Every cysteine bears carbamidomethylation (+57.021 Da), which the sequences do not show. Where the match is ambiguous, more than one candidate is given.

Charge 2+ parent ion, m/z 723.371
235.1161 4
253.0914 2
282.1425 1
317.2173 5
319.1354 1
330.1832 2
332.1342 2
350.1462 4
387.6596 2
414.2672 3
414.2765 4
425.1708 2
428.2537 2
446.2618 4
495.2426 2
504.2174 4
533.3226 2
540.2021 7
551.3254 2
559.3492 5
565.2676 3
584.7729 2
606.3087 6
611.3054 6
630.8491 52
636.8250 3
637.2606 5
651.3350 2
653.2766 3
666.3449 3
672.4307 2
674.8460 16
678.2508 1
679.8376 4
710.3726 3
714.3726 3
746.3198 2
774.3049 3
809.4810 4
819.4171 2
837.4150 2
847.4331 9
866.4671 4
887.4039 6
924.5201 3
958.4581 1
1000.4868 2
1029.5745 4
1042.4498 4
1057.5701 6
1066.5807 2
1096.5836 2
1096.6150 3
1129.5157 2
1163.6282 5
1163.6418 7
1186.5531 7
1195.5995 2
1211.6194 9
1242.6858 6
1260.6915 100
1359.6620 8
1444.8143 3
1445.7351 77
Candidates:
1) PHDTADHIIEGLK: 99%
Modifications: none; Monoisotopic mass: 1444.7310 Da; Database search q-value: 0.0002; Precursor neutral mass: 1444.727 Da; Cleavage: one end was not made by the enzyme; Order not fixed by the main ion series: T4-A5, L12-K13
Identified fragments: 235.12 b2, 317.22 y3, 319.14 b6 2+, 332.13 b3-H2O, 350.15 b3, 387.66 b7 2+, 428.25 y4-H2O, 446.26 y4, 504.22 b5-H2O, 559.35 y5, 565.27 b10 2+, 584.77 b11-H2O 2+, 606.31 y11 2+, 637.26 b6, 666.34 y12-NH3 2+, 672.43 y6, 674.85 y12 2+, 714.37 prec-H2O 2+, 746.32 a7, 774.30 b7, 809.48 y7, 887.40 b8, 924.52 y8, 1000.49 b9, 1096.62 y10, 1129.52 b10, 1186.55 b11, 1211.62 y11, 1445.74 prec

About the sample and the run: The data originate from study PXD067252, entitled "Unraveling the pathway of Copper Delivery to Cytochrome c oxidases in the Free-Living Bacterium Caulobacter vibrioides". In terms of species, the sample is from Caulobacter vibrioides NA1000. Conditions of this sample: strain: NA1000; material: whole cells. Proteolytic enzyme: trypsin. The data come from timsTOF Pro.